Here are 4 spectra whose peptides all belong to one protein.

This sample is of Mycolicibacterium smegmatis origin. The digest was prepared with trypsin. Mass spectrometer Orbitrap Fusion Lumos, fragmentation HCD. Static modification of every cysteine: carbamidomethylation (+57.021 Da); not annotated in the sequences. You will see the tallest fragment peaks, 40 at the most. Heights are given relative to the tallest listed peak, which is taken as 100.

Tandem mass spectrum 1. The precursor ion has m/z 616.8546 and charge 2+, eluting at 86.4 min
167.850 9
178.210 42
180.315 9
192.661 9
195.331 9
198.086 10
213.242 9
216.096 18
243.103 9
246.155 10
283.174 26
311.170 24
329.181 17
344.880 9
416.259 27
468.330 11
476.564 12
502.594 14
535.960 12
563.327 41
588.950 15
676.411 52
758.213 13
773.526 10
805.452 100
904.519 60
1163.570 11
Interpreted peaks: y2 +AR 246.155, y4 +GL 416.259, y5 +F 563.327, y6 +L 676.411, y7 +E 805.452, y8 +V 904.519, b3 +GGT 216.096, b4 +L 329.181, b3-18 198.086, b4-18 311.170
Best match: GGTLVELFGLAR, 99%

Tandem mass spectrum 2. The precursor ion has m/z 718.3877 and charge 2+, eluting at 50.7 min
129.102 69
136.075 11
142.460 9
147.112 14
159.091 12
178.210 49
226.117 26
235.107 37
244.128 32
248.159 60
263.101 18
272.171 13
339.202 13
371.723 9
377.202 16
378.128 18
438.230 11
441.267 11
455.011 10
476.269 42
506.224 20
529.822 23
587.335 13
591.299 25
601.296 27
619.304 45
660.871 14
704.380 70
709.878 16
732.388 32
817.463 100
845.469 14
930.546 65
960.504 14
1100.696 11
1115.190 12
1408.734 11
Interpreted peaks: y1 +K 147.112, y2 +T 248.159, y3 +E 377.202, y4 +V 476.269, y5 +D 591.299, y6 +I 704.380, y7 +I 817.463, y8 +L 930.546, y9^2+ +K 529.822, y10^2+ +D 587.335, y11^2+ +F 660.871, b2 +DF 263.101, b3 +D 378.128, b4 +K 506.224, b5 +L 619.304, b6 +I 732.388, b7 +I 845.469, b8 +D 960.504, y1-18 129.102, b5-18 601.296, a2 235.107, internal DK 244.128, internal IIDV 441.267
Best match: DFDKLIIDVETK, 99%

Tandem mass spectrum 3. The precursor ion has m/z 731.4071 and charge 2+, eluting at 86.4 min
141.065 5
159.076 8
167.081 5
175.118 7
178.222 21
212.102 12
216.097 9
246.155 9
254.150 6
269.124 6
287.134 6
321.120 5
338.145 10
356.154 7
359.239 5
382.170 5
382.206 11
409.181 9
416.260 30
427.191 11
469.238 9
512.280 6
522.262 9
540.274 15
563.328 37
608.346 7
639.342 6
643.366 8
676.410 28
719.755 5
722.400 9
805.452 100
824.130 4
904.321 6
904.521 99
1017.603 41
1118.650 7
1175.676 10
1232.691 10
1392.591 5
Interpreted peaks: y1 +R 175.118, y2 +A 246.155, y3 +L 359.239, y4 +G 416.260, y5 +F 563.328, y6 +L 676.410, y7 +E 805.452, y8 +V 904.521, y9 +L 1017.603, y10 +T 1118.650, y11 +G 1175.676, y12 +G 1232.691, b2 +AS 159.076, b4 +AG 287.134, y13-18^2+ 643.366, b2-18 141.065, b3-18 212.102, b4-18 269.124, b6-18 427.191, b7-18 540.274, b8-18 639.342, precursor-18^2+ 722.400, internal SAG 216.097
Best match: ASAGGTLVELFGLAR, 99%

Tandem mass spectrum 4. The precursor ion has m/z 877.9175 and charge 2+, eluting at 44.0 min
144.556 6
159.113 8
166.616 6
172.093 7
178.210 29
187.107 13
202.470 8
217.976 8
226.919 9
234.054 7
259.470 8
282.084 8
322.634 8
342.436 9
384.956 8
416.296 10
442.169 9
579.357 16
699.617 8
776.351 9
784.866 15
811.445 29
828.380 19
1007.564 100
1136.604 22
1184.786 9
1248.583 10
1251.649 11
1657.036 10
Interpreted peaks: y3 +LRK 416.296, y4 +Y 579.357, y6 +TM 811.445, y8 +PV 1007.564, y9 +E 1136.604, y13^2+ 784.866, y14^2+ +S 828.380, b2 +VS 187.107, y13-17^2+ 776.351, a2 159.113
Best match: VSSDDDEPVTMYLRK, 99%

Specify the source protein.
DNA-directed RNA polymerase subunit alpha (rpoA, A0QSL8).

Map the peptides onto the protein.
VSSDDDEPVTMYLRK (85-99), DFDKLIIDVETK (188-199), ASAGGTLVELFGLAR (209-223), GGTLVELFGLAR (212-223).

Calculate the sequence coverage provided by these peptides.
The coverage comes to 42 of 350 residues, or 12%.